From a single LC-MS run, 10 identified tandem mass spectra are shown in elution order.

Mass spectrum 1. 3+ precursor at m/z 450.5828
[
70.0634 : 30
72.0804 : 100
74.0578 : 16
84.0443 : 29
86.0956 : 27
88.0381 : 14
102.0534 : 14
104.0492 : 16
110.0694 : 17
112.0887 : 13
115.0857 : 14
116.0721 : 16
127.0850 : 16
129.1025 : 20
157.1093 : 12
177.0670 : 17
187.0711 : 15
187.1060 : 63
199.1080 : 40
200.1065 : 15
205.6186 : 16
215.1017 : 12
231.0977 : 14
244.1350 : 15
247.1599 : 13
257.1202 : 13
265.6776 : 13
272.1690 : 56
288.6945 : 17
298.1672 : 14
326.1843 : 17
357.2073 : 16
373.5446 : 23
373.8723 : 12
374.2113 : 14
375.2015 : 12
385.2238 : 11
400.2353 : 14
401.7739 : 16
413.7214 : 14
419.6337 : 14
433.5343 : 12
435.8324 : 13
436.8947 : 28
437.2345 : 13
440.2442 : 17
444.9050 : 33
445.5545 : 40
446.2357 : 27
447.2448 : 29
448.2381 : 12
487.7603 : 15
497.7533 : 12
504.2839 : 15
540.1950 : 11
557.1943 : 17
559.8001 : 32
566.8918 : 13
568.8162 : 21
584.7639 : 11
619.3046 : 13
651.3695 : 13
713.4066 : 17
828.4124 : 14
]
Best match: DVQKVEEIHPR
Confidence: 0.90
Not ruled out: none
Formula: C58H96N18O19
Protein's organism: Haloferax mediterranei
Fragment matches:
272.1690 y2 +PR
651.3695 y5 +EIH
326.1843 y5^2
440.2442 y7^2 +VE
504.2839 y8^2 +K
215.1017 b2 +DV
828.4124 b7
157.1093 y1-18
559.8001 y9-17^2
88.0381 a1
187.1060 a2
444.9050 p-17^3
70.0634 P immonium
72.0804 V immonium
84.0443 E-18 immonium
86.0956 L/I immonium
110.0694 H immonium
112.0887 R-17 immonium

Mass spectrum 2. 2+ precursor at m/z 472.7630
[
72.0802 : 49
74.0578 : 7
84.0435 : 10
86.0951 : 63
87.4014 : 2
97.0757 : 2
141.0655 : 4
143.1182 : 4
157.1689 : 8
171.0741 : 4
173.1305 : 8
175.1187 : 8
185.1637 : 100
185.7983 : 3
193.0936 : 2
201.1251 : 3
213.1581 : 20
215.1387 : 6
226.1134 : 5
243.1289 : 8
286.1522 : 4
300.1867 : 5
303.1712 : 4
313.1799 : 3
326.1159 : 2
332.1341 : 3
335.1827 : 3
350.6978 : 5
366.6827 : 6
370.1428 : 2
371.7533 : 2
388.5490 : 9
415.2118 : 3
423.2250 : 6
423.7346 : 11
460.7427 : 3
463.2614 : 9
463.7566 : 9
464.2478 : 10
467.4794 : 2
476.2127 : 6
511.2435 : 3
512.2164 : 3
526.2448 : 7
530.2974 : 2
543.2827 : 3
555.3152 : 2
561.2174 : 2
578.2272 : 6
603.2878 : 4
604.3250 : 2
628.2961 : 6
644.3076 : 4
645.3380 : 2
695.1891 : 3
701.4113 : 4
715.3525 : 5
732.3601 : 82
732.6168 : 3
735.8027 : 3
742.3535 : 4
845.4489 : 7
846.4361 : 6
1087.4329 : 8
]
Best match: VLSDNLQR
Confidence: 0.98
Not ruled out: none
Formula: C39H69N13O14
Protein's organism: Haloferax mediterranei
Fragment matches:
175.1187 y1 +R
303.1712 y2 +Q
530.2974 y4 +NL
645.3380 y5 +D
732.3601 y6 +S
366.6827 y6^2
845.4489 y7 +L
423.2250 y7^2
213.1581 b2 +VL
300.1867 b3 +S
415.2118 b4 +D
286.1522 y2-17
628.2961 y5-17
511.2435 b5-18
185.1637 a2
463.7566 p-18^2
464.2478 p-17^2
72.0802 V immonium
84.0435 Q-17 immonium
86.0951 L/I immonium

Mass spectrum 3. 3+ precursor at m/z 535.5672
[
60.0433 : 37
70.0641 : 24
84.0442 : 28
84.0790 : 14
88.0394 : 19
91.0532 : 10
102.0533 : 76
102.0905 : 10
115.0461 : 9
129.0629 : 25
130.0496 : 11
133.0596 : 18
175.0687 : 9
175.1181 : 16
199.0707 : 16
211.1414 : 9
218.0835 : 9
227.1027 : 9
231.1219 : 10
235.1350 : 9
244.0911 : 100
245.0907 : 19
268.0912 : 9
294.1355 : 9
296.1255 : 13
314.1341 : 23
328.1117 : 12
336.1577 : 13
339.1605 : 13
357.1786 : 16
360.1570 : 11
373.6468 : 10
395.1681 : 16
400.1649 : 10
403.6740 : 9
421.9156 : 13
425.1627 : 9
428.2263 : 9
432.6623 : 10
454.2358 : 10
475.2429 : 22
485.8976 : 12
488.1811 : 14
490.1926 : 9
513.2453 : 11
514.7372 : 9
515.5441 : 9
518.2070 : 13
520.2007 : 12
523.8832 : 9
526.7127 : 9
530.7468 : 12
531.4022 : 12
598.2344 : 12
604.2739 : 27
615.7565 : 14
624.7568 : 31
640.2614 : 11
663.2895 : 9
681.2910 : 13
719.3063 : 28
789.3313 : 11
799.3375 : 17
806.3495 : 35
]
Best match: DQLPESESDENWR
Confidence: 0.99
Not ruled out: none
Formula: C66H97N19O28
Protein's organism: Haloferax mediterranei
Fragment matches:
175.1181 y1 +R
475.2429 y3 +NW
604.2739 y4 +E
719.3063 y5 +D
360.1570 y5^2
806.3495 y6 +S
403.6740 y6^2
624.7568 y10^2
681.2910 y11^2 +L
244.0911 b2 +DQ
357.1786 b3 +L
454.2358 b4 +P
799.3375 b7 +ESE
294.1355 y4-17^2
789.3313 y6-17
395.1681 y6-17^2
615.7565 y10-18^2
339.1605 b3-18
88.0394 a1
211.1414 int. LP
227.1027 int. PE
314.1341 int. PES
60.0433 S immonium
70.0641 P immonium
84.0442 E-18 immonium
102.0533 E immonium

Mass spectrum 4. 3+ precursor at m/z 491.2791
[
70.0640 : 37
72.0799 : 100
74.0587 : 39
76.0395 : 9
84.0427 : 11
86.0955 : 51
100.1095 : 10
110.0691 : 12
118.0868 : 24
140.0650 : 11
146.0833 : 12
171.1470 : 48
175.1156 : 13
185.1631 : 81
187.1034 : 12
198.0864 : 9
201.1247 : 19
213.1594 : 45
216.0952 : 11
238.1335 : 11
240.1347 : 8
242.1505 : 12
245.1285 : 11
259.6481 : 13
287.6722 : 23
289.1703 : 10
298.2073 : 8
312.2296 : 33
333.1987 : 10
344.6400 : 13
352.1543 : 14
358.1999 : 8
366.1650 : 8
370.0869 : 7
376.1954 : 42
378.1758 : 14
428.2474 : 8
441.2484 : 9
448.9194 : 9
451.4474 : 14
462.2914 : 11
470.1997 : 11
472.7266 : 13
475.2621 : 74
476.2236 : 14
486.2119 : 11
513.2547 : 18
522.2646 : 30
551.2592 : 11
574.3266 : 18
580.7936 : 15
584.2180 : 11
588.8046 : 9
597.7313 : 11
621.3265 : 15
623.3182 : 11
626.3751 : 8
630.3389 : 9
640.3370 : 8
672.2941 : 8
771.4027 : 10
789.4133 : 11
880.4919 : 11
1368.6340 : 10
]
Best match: IVVVGGGTGGTVVSNR
Confidence: 0.90
Not ruled out: none
Formula: C62H110N20O21
Protein's organism: Haloferax mediterranei
Fragment matches:
175.1156 y1 +R
376.1954 y3 +SN
475.2621 y4 +V
238.1335 y4^2
574.3266 y5 +V
287.6722 y5^2
789.4133 y8 +GGT
580.7936 y13^2
630.3389 y14^2 +V
213.1594 b2 +IV
312.2296 b3 +V
771.4027 y8-18
522.2646 y12-18^2
621.3265 y14-18^2
880.4919 b11-18
185.1631 a2
201.1247 int. TV
72.0799 V immonium
74.0587 T immonium
86.0955 L/I immonium

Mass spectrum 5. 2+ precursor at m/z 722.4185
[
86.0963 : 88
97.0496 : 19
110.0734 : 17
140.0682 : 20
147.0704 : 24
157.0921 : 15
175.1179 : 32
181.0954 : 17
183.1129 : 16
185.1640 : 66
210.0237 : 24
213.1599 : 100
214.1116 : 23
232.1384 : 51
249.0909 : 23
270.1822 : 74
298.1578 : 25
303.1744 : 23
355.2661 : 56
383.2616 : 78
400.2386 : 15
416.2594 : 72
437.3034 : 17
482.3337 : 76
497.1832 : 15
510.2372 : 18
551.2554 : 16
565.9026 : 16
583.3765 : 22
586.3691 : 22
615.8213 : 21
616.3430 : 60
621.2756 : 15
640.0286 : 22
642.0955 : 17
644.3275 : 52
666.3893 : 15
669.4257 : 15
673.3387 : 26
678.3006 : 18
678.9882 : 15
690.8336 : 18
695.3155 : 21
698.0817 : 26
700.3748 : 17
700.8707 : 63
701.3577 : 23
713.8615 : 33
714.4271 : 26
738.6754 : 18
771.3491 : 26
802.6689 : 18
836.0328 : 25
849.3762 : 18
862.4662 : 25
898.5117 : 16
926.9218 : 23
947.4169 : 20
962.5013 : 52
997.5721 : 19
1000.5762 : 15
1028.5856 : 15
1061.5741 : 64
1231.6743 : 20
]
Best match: LVGLVTM[+15.9949]QGILQR
Confidence: 0.99
Not ruled out: none
Formula: C63H114N18O18S
Protein's organism: Haloferax mediterranei
Fragment matches:
175.1179 y1 +R
303.1744 y2 +Q
416.2594 y3 +L
586.3691 y5 +GI
714.4271 y6 +Q
962.5013 y8 +TM[+15.9949]
1061.5741 y9 +V
1231.6743 y11 +GL
616.3430 y11^2
213.1599 b2 +LV
270.1822 b3 +G
383.2616 b4 +L
482.3337 b5 +V
583.3765 b6 +T
1028.5856 b10
898.5117 y8-64
997.5721 y9-64
185.1640 a2
355.2661 a4
1000.5762 a10
249.0909 int. TM[+15.9949]
86.0963 L/I immonium

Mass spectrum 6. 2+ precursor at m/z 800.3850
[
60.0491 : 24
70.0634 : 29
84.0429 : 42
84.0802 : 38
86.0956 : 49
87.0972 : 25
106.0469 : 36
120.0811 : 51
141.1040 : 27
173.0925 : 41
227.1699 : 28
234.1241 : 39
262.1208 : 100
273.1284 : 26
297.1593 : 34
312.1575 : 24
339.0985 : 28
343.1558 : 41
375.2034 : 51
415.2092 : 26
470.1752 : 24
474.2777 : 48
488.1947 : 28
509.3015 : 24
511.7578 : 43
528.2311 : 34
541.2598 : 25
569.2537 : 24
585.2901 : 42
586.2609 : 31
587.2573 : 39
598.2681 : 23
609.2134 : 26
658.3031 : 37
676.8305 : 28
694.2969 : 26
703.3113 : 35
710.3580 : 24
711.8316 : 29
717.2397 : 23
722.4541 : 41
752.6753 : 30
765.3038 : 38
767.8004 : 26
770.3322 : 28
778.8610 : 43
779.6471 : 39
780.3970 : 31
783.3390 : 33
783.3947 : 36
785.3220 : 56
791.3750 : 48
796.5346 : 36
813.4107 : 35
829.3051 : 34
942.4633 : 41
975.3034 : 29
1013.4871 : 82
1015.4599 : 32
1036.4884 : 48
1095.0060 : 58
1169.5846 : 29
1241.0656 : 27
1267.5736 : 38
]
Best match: EATEGVAEAMHWLR
Confidence: 0.90
Not ruled out: none
Formula: C69H106N20O22S
Protein's organism: Haloferax mediterranei
Fragment matches:
474.2777 y3 +WLR
813.4107 y6 +AMH
942.4633 y7 +E
1013.4871 y8 +A
1169.5846 y10 +GV
585.2901 y10^2
488.1947 b5
587.2573 b6 +V
658.3031 b7 +A
470.1752 b5-18
569.2537 b6-18
173.0925 a2
791.3750 p-18^2
84.0429 E-18 immonium
86.0956 L/I immonium

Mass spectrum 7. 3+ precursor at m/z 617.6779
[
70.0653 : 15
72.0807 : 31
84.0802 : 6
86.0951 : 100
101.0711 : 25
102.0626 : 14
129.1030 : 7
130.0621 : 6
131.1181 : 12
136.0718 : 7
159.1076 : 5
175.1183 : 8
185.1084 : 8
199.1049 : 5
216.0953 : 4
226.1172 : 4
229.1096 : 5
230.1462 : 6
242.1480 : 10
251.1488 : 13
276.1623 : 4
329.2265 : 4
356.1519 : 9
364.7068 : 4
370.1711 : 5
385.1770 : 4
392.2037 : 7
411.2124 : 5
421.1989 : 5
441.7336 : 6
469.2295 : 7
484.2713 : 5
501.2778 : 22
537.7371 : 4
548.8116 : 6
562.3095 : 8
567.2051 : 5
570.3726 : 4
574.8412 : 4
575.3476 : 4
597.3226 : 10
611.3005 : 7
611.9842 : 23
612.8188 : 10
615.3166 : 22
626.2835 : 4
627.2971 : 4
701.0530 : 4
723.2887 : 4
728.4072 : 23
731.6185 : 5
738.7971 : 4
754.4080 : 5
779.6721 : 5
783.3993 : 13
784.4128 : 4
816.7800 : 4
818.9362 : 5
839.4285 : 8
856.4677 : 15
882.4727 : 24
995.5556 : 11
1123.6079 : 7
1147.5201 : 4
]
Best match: KPEELWVIQINPQTR
Confidence: 0.99
Not ruled out: none
Formula: C84H135N23O24
Protein's organism: Haloferax mediterranei
Fragment matches:
175.1183 y1 +R
276.1623 y2 +T
501.2778 y4 +PQ
615.3166 y5 +N
728.4072 y6 +I
364.7068 y6^2
856.4677 y7 +Q
597.3226 b5
783.3993 b6 +W
392.2037 b6^2
882.4727 b7 +V
441.7336 b7^2
995.5556 b8 +I
1123.6079 b9 +Q
562.3095 b9^2
839.4285 y7-17
226.1172 int. PQ
242.1480 int. IQ
469.2295 int. PEEL
70.0653 P immonium
72.0807 V immonium
84.0802 K-17 immonium
86.0951 L/I immonium
101.0711 Q immonium

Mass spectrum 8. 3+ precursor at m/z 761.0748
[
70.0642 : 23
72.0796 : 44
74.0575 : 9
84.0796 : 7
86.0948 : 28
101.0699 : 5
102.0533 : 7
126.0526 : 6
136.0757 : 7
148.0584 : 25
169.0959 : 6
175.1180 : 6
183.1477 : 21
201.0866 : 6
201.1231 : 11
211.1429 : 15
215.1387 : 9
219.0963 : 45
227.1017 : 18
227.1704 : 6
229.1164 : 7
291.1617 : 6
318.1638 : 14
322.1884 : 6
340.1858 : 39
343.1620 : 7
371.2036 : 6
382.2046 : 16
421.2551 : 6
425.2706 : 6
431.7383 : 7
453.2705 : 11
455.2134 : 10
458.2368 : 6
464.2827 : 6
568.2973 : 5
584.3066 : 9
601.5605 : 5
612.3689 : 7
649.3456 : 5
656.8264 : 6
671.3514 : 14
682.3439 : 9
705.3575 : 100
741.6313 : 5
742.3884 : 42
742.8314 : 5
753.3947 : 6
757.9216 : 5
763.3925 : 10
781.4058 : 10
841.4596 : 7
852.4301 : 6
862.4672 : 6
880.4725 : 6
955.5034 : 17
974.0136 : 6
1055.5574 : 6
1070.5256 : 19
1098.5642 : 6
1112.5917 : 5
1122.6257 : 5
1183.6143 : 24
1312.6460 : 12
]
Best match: VDDELKELLGAPAETPALTVAE
Confidence: 0.90
Not ruled out: none
Formula: C100H165N23O37
Protein's organism: Haloferax mediterranei
Fragment matches:
148.0584 y1 +E
219.0963 y2 +A
318.1638 y3 +V
1098.5642 y11
1055.5574 b9
1183.6143 b11 +GA
201.0866 y2-18
682.3439 b6-18
70.0642 P immonium
72.0796 V immonium
84.0796 K-17 immonium
86.0948 L/I immonium
102.0533 E immonium
Looks chimeric with: LPELDNVASYVFR (2+, m/z 761.90): y1 175.1180, b2 211.1429, y2 322.1884, b3 340.1858, y3 421.2551, b4 453.2705, b5 568.2973, y5 671.3514, y6 742.3884, b7 781.4058, y9 1070.5256, y11 1312.6460

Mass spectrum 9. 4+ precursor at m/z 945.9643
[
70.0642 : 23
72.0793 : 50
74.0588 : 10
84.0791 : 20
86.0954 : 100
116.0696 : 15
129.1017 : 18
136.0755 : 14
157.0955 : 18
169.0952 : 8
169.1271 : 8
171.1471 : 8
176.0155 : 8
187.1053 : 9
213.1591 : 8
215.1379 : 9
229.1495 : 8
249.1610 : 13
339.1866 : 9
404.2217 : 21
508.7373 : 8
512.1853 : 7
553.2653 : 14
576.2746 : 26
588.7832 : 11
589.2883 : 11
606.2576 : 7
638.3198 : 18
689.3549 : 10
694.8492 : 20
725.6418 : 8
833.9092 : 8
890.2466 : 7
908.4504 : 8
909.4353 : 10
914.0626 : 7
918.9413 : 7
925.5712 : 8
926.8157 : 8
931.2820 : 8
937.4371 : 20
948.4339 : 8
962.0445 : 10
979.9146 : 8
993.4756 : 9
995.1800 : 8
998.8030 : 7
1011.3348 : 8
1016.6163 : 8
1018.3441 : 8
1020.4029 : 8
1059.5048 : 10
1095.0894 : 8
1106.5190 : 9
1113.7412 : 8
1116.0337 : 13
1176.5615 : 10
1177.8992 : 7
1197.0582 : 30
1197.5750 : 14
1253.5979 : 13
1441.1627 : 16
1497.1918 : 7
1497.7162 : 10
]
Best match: LISHEQGGDPAAVIYDAVEYAEAHDIDIVLGDTAGR
Confidence: 0.90
Not ruled out: none
Formula: C165H254N44O58
Protein's organism: Haloferax mediterranei
Fragment matches:
404.2217 y4
576.2746 y6 +GD
689.3549 y7 +L
908.4504 y17^2
1197.0582 y22^2
1253.5979 y23^2 +I
937.4371 b9
553.2653 b11^2 +PA
1176.5615 b12 +A
588.7832 b12^2
638.3198 b13^2 +V
694.8492 b14^2 +I
833.9092 b16^2 +YD
1497.1918 b28^2
1106.5190 y21-18^2
508.7373 b10-18^2
909.4353 a9
169.0952 int. PA
213.1591 int. VI
70.0642 P immonium
72.0793 V immonium
74.0588 T immonium
86.0954 L/I immonium
136.0755 Y immonium
589.2883 b12^2 iso1

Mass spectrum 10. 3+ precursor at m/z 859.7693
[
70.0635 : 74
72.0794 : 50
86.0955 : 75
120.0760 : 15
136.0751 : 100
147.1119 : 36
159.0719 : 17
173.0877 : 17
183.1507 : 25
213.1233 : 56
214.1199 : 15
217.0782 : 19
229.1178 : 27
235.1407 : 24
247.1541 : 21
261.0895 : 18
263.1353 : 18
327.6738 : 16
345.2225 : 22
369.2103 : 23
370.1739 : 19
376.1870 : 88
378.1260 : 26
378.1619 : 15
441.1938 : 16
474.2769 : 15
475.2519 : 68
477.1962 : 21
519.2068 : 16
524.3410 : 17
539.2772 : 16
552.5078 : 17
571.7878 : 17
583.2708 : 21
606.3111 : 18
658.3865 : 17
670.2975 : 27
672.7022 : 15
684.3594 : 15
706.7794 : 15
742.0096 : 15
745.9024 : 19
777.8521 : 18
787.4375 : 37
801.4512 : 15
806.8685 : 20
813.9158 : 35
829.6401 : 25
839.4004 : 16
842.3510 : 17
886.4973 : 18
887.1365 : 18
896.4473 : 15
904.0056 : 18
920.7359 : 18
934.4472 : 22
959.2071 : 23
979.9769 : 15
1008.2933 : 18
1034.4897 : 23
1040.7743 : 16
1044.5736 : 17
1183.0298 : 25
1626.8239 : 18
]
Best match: [+42.0106]-AVYVDFDVPADLADSAVEALEVAR
Confidence: 0.90
Not ruled out: none
Formula: C115H177N27O40
Protein's organism: Haloferax mediterranei
Fragment matches:
345.2225 y3 +VAR
658.3865 y6 +ALE
787.4375 y7 +E
886.4973 y8 +V
1044.5736 y10 +SA
1626.8239 y16
813.9158 y16^2
213.1233 b2 +[+42.0106]-AV
376.1870 b3 +Y
475.2519 b4 +V
571.7878 y11-17^2
229.1178 int. DL
378.1260 int. DFD
378.1619 int. YVD
477.1962 int. VDFD
583.2708 int. PADLAD
70.0635 P immonium
72.0794 V immonium
86.0955 L/I immonium
136.0751 Y immonium

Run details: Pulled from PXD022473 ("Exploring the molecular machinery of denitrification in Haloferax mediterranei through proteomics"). Sample from Haloferax mediterranei ATCC 33500. Cleavage enzyme: trypsin. The peptide ions were fragmented by CID.